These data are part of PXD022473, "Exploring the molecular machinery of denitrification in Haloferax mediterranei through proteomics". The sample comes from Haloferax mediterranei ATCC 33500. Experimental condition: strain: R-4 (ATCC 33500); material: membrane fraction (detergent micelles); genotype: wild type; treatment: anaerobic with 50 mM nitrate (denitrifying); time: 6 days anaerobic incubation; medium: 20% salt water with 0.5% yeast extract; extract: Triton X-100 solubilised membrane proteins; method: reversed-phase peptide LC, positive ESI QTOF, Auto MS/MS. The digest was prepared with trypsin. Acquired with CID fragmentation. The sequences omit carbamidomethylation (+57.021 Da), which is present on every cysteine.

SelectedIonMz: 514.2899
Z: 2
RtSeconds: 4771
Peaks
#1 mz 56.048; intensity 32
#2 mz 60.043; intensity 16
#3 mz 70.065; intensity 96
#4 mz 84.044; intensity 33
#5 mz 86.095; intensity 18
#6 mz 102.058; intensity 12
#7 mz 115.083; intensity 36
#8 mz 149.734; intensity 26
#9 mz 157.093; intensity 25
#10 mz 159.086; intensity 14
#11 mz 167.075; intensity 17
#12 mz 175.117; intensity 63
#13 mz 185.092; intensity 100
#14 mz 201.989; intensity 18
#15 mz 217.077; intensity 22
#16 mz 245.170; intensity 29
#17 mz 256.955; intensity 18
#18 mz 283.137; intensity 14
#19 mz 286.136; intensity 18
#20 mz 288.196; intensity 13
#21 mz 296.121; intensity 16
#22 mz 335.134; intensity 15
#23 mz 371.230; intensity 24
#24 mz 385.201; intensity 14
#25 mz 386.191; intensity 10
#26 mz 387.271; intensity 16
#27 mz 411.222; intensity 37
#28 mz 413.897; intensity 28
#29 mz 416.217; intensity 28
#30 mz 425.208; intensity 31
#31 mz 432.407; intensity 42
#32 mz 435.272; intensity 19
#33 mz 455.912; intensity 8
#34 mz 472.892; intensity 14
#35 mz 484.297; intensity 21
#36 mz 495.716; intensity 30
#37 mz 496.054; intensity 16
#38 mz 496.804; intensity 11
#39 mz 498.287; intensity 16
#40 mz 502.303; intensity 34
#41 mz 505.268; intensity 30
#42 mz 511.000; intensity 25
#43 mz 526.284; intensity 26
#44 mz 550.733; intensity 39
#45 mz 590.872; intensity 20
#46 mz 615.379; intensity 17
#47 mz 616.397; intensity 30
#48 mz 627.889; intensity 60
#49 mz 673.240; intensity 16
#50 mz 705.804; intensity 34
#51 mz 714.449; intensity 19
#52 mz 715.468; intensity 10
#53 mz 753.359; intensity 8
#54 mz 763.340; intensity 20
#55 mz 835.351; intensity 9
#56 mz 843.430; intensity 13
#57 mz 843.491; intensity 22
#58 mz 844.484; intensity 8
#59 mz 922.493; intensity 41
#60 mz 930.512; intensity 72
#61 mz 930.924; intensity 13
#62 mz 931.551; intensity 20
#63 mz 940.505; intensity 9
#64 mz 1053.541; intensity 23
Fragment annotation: b2 = 185.092; imm P = 70.065; y8 = 930.512; y1 = 175.117; y4 = 502.303; imm E-H2O = 84.044; b5 = 526.284; y7 = 843.491; y6 = 714.449; a3 = 286.136; imm L/I = 86.095; y5 = 615.379; y3 = 387.271; b3-H2O = 296.121; a5 = 498.287
Likeliest peptide: PSEVLDLVR
Match probability: 99%
Modified residues: none
Calculated mass: 1026.5710 Da
Error: -5.6 ppm
Intensity explained: 35%
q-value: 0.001
Protein match: ABC-type iron(III) transport system,substrate-binding protein (sfuA, I3R5I9)
Taxon: Haloferax mediterranei
Specificity: one end was not made by the enzyme
Residues whose order the peaks leave open: L7-V8